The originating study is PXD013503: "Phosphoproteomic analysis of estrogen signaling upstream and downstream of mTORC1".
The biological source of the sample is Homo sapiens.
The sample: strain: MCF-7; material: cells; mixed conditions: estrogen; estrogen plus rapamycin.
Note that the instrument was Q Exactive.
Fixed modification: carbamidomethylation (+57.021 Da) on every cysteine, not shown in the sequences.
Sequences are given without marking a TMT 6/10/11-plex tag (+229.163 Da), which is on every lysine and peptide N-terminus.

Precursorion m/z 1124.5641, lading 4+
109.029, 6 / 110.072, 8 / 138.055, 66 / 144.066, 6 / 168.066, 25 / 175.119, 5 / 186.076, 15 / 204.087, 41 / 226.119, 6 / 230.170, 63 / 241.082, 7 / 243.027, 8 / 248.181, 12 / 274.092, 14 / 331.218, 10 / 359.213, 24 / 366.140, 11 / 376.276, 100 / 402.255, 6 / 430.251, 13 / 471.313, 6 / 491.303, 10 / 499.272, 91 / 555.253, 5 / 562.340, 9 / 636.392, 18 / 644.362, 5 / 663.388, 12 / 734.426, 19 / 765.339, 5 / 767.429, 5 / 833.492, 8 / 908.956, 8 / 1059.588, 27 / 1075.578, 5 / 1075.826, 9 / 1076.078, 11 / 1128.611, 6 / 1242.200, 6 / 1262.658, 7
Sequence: unassigned
Neutral mass: 4494.227 Da